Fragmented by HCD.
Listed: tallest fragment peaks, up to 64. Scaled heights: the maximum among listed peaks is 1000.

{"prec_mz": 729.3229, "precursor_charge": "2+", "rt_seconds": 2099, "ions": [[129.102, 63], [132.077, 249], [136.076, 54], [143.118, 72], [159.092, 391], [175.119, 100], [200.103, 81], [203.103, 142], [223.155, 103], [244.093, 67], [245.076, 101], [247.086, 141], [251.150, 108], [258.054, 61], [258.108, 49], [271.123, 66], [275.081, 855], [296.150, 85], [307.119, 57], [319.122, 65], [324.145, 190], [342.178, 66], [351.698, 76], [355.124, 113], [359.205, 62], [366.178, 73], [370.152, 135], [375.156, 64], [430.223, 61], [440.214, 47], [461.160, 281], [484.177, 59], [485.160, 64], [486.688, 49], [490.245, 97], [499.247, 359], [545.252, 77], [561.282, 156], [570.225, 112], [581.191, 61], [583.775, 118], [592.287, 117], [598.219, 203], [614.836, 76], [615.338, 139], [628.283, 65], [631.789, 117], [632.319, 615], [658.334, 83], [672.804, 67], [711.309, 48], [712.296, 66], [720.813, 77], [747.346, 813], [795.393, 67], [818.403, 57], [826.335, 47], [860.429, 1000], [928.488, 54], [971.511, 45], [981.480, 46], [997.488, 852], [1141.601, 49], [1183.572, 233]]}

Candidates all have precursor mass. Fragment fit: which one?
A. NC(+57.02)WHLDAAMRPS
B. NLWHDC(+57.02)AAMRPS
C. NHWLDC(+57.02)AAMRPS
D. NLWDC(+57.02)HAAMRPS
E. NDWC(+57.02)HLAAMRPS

The answer is NC(+57.02)WHLDAAMRPS, option A.

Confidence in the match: high, 99%
Fragment ions: immonium W 159.092, y(2) 203.103, int HL-CO 223.155, a(2) 247.086, int HL 251.150, b(2)-NH3 258.054, int DAA 258.108, b(2) 275.081, int WH-CO 296.150, int WH 324.145, y(3)-NH3 342.178, y(3) 359.205, int HLD 366.178, int AAMR 430.223, b(3) 461.160, int C(+57.02)WH 484.177, y(4) 490.245, y(9)^2+ 499.247, y(5) 561.282, a(4) 570.225, b(4)-NH3 581.191, y(10)-NH3^2+ 583.775, y(10)^2+ 592.287, b(4) 598.219, b(10)^2+ 628.283, y(6) 632.319, b(5) 711.309, prec-NH3^2+ 720.813, y(7) 747.346, b(6) 826.335, y(8) 860.429, y(9) 997.488, y(10) 1183.572